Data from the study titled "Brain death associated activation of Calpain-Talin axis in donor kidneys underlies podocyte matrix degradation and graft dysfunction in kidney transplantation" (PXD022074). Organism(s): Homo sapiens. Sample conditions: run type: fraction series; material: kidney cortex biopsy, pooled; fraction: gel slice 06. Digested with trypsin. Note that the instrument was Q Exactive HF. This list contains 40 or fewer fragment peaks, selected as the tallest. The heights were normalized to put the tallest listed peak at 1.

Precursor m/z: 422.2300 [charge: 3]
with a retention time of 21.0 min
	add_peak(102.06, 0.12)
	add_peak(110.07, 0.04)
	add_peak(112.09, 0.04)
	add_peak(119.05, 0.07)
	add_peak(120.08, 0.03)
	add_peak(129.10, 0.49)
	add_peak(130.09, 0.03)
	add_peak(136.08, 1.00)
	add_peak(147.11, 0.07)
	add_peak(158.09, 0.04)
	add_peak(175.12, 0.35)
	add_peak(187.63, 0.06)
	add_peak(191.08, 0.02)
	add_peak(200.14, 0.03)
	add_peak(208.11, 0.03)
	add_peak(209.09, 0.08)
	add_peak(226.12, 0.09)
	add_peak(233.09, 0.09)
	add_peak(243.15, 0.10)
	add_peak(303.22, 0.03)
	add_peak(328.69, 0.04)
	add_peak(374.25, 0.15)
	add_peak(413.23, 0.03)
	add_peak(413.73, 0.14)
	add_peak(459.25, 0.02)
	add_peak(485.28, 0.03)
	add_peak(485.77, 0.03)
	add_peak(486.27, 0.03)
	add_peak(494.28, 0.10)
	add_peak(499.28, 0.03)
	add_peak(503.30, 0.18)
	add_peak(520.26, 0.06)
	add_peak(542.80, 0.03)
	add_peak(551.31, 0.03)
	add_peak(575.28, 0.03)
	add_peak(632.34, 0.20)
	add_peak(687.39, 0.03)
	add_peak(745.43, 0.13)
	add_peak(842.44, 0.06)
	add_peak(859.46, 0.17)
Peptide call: YNKNLEEAKR - 90%
Modified residues: none; Elemental formula: C54H89N17O18; Precursor error: +8.7 ppm; Explained intensity: 69%; Bonds covered: 9 of 9; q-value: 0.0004; Source protein: ATP-dependent translocase ABCB1 (ABCB1, P08183); Protein positions: 277-286; Species: Homo sapiens; Order not fixed by the main ion series: none
Peak assignments:
mz,ion
175.12,y1
303.22,y2
374.25,y3
187.63,y3^2+
503.30,y4
632.34,y5
745.43,y6
859.46,y7
494.28,y8^2+
551.31,y9^2+
520.26,b4
158.09,y1-NH3
485.28,y4-H2O
486.27,y4-NH3
243.15,y4-H2O^2+
842.44,y7-NH3
485.77,y8-NH3^2+
542.80,y9-NH3^2+
200.14,internal AK
102.06,immonium E
112.09,immonium R-NH3
136.08,immonium Y